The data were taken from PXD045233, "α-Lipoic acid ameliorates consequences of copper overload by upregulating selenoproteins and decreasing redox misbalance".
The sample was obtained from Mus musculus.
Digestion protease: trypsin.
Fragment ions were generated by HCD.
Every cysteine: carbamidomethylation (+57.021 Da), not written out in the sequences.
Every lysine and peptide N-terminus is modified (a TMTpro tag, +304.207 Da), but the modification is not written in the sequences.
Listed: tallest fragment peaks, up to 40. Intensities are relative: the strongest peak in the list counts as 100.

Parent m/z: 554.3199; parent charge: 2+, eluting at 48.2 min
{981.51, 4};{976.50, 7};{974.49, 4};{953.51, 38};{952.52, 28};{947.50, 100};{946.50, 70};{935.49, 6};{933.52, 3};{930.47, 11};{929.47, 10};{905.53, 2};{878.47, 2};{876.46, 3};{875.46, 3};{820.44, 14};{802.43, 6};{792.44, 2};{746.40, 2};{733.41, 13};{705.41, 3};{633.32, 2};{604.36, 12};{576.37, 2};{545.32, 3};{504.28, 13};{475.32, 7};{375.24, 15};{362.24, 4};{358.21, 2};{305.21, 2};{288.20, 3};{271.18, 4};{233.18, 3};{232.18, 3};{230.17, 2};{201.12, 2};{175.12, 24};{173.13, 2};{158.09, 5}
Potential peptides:
- LGEESIR: 0.70
- GLEESIR: 0.25
Precursor neutral mass: 1106.625 Da
Annotation under the best match:
- y1, 175.12
- y3, 375.24
- b5, 820.44
- b4, 733.41
- y4, 504.28
- b3, 604.36
- b2, 475.32
- b5-H2O, 802.43
- y1-NH3, 158.09
- y2-NH3, 271.18
- y2, 288.20
- b6, 933.52
- a4, 705.41
- precursor-H2O^2, 545.32
- intact tag, 305.21
- y5, 633.32
- a3, 576.37
- y3-NH3, 358.21
- a5, 792.44
- a6, 905.53